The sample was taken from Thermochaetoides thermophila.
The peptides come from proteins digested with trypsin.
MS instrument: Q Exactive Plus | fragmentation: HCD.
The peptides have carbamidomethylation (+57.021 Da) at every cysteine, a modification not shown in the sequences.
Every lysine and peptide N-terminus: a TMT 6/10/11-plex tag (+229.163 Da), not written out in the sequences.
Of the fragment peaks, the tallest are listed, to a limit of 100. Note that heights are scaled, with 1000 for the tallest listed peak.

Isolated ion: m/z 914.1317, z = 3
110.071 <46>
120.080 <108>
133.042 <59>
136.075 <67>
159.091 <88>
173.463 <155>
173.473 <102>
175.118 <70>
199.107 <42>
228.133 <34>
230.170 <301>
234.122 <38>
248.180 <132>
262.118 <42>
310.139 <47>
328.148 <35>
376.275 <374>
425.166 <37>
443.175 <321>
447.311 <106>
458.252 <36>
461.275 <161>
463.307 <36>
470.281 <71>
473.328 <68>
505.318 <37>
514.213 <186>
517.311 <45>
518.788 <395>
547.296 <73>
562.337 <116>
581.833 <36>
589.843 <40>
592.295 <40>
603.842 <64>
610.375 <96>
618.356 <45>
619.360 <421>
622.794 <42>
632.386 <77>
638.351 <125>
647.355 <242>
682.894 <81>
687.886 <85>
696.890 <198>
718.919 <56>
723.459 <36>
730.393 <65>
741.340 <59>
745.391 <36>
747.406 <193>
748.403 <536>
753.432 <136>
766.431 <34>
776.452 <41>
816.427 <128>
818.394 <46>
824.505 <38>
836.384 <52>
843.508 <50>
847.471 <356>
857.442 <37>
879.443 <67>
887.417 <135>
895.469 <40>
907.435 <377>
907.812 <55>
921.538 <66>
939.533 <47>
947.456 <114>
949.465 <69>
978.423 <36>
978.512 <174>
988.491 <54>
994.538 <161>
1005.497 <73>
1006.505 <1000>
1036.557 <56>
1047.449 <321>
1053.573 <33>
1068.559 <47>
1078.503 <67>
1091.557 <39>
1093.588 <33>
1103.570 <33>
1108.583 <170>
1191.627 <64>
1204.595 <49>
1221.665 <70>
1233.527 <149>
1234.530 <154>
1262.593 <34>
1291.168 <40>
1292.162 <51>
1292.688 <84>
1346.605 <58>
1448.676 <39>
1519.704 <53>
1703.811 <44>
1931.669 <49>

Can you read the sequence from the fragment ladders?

The precursor appears at m/z 914.1317 with charge 3+; its neutral mass is 2739.373 Da.

The y ions, taken from the C-terminus, build up from water plus a proton (19.018):
y1 376.275: +357.257 = K(+229.16)
y2 505.318: +129.043 = E
y3 562.337: +57.019 = G
y4 619.360: +57.023 = G
y5 748.403: +129.043 = E
y6 847.471: +99.068 = V
y7 994.538: +147.067 = F
y8 1108.583: +114.045 = N
y9 1221.665: +113.082 = L/I
Delta mass, final y ion to intact peptide (MH+): 1518.72 = a stretch of undetermined residues

b ladder, read from the N-terminal end, beginning with a proton (1.007):
b? 632.386: +631.379 = a stretch of undetermined residues
b? 747.406: +115.020 = D
b? 907.435: +160.029 = C(+57.02)
b? 1006.505: +99.070 = V
b? 1204.595: +198.090 = a gap that may be P + T (this step gives no order)
b? 1448.676: +244.081 = a gap that may be D + E, or M(+15.99) + P (this step gives no order)
b? 1519.704: +71.028 = A

Reading, N- to C-terminus: <gap 631.379>DCV<gap 198.090><gap 244.081>ALNFVEGGEK (unresolved stretches are given as masses). I and L are not distinguished.

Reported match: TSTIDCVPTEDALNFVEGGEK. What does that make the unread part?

Gap 631.379 -> (tmt)-TSTI (631.374)
Gap 198.090 -> PT (198.100)
Gap 244.081 -> ED (244.070)
Peptide mass: 2739.368 Da (calculated).

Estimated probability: 0.99
Fragment ions:
ion	m/z
imm(F)	120.08
imm(C(cam))	133.04
PT internal	199.11
LN internal	228.13
whole tag	230.17
NF-CO internal	234.12
NF internal	262.12
PTE-H2O internal	310.14
PTE internal	328.15
y1	376.28
PTED internal	443.18
y2	505.32
PTEDA internal	514.21
y3	562.34
y4	619.36
b4	632.39
y5-H2O	730.39
b5	747.41
y5	748.40
y6	847.47
a6	879.44
b6	907.44
a7	978.51
b7-H2O	988.49
y7	994.54
b7	1006.51
y8-NH3	1091.56
y8	1108.58
b9	1204.60
y9	1221.67
b11	1448.68
b12	1519.70